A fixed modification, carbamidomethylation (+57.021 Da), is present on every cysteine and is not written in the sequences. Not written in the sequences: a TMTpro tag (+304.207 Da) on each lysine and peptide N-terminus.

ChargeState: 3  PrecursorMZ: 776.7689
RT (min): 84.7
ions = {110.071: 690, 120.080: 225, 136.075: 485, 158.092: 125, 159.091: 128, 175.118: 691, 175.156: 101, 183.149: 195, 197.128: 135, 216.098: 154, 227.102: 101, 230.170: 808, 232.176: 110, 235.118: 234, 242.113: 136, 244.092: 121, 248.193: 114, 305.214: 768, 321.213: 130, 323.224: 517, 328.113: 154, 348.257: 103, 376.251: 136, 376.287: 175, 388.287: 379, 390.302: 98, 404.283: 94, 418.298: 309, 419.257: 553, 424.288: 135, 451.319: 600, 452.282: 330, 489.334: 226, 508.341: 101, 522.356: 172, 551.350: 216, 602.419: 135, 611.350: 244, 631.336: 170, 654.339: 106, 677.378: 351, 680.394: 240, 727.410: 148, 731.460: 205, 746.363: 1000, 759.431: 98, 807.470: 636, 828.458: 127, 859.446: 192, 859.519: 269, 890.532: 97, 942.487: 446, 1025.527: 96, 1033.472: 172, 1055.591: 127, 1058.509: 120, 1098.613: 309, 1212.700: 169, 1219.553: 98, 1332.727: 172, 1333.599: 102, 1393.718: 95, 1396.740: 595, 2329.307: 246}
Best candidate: FVEFDM[Oxidation]KPVCK
Posterior probability: 99%
Formula: C88[13C]21H173N17[15N]6O27S2 | Monoisotopic mass: 2327.2839 Da | Measured neutral mass: 2327.285 Da
Annotation:
120.080 → immonium F
305.214 → cleaved tag
424.288 → a1
451.319 → y1
452.282 → b1
551.350 → b2
611.350 → y2
680.394 → b3
807.470 → y4
942.487 → b5
1025.527 → b6-CH4SO

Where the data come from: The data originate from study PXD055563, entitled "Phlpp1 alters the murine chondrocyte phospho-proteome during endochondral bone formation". The sample was obtained from Mus musculus. Recorded for this sample: material: chondrocytes; extract: total protein (unenriched); fraction: 02. The peptides come from proteins digested with trypsin. Instrument for these spectra: Orbitrap Fusion Lumos.